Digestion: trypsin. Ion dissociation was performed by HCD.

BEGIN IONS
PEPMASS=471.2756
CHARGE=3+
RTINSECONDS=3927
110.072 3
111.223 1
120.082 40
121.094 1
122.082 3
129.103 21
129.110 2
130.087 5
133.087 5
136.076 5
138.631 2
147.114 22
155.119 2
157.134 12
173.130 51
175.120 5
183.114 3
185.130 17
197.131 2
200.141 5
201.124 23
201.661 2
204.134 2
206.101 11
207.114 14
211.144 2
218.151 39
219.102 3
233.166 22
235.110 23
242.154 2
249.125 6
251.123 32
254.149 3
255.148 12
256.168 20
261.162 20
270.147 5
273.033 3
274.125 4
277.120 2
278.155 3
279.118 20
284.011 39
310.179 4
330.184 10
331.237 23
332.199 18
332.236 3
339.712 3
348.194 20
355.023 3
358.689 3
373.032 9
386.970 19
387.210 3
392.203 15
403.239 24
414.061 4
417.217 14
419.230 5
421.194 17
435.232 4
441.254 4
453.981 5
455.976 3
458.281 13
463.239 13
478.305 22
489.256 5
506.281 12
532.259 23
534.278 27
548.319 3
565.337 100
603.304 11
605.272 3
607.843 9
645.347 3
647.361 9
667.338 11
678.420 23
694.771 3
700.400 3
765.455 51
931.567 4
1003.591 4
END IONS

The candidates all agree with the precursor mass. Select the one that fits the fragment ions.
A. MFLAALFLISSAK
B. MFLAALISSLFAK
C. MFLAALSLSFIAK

Which one? C, MFLAALSLSFIAK. b and y ions matched to peaks: 8 for A, 11 for B and 13 for C.

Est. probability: 99%
Annotated peaks: 147.11 [y(1)], 218.15 [y(2)], 331.24 [y(3)], 478.31 [y(4)], 565.34 [y(5)], 678.42 [y(6)], 339.71 [y(6)(2+)], 765.46 [y(7)], 279.12 [b(2)], 392.20 [b(3)], 463.24 [b(4)], 534.28 [b(5)], 647.36 [b(6)], 129.10 [y(1)-18], 130.09 [y(1)-17], 200.14 [y(2)-18], 201.12 [y(2)-17], 931.57 [y(9)-18], 1003.59 [y(10)-17], 251.12 [a(2)], 506.28 [a(5)], 157.13 [int(LA-28)], 185.13 [int(LA)], 207.11 [int(SF-28)], 233.17 [int(FL-28)], 235.11 [int(SF)], 256.17 [int(LAA)], 261.16 [int(FL)], 330.18 [int(LSF-18)], 332.20 [int(FLA)], 348.19 [int(LSF)], 403.24 [int(FLAA)], 419.23 [int(SFIA)], 120.08 [F immonium]